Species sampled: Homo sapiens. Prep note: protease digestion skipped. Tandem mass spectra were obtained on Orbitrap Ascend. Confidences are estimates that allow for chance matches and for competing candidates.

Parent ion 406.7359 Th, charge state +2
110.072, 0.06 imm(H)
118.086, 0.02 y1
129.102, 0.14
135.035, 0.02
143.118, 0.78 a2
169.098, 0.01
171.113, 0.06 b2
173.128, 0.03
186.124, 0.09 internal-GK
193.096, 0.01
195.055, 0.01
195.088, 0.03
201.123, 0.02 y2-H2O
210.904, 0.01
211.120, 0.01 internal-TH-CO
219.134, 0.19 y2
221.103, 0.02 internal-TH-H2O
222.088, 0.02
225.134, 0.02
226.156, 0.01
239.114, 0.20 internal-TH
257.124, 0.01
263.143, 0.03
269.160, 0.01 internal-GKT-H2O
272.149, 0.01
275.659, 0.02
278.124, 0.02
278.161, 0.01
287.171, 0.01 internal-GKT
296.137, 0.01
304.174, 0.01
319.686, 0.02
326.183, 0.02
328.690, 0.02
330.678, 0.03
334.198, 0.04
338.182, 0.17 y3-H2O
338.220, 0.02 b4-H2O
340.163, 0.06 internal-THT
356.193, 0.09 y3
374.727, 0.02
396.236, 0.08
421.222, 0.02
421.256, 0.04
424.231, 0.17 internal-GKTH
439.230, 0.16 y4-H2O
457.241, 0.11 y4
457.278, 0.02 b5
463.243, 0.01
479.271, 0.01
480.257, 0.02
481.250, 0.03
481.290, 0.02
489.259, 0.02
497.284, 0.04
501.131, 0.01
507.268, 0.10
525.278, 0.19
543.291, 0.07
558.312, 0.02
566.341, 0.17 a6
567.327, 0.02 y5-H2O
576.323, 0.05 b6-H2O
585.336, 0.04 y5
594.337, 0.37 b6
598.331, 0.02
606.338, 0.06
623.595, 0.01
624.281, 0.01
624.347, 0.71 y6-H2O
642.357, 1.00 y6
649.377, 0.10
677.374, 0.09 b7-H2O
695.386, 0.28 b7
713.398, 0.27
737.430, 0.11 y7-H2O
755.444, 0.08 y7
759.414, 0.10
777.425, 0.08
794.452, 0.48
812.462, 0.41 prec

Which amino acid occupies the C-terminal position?
Valine (V)

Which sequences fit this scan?
GLGKTHTV
Confidence: 99%

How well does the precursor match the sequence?
The error is +2.5 ppm relative to the theoretical m/z of 406.7349.